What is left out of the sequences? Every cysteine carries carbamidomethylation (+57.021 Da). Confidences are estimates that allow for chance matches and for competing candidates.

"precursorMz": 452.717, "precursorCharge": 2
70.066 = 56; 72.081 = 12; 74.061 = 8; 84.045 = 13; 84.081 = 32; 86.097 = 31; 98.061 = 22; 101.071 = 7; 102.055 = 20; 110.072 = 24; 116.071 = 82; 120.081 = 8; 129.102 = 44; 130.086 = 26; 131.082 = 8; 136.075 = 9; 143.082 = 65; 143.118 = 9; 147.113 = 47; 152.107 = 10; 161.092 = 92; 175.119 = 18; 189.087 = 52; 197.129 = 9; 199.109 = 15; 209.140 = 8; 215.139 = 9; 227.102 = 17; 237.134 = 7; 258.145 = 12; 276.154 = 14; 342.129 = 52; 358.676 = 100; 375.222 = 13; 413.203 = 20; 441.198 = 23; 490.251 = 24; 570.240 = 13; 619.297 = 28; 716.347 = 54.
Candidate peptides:
#1 STPEDVEK (99%)
PTMs: none
Chemical formula: C37H61N9O17
Theoretical neutral mass: 903.4185 Da
Bonds covered: 6 of 7
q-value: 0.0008
Source protein: GTP-binding protein cgp-1 (cgp-1, Q18905)
Position in protein: 43-50
Species: Caenorhabditis elegans
Precursor neutral mass: 903.419 Da
Stretches of unproven order: S1-T2
Peak annotations: 147.11 = y1, 276.15 = y2, 375.22 = y3, 490.25 = y4, 619.30 = y5, 716.35 = y6, 358.68 = y6++, 189.09 = b2, 129.10 = y1-H2O, 130.09 = y1-NH3, 161.09 = a2, 258.15 = a3, 199.11 = internal TP, 227.10 = internal PE, 342.13 = internal PED, 441.20 = internal PEDV, 570.24 = internal PEDVE, 70.07 = P immonium, 72.08 = V immonium, 74.06 = T immonium, 84.05 = E-H2O immonium, 84.08 = K-NH3 immonium, 102.06 = E immonium

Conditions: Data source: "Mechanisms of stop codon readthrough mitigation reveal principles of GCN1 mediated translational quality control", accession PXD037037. Species in the dataset: Caenorhabditis elegans and Homo sapiens. Protease: trypsin. These are HCD spectra acquired on Q Exactive HF.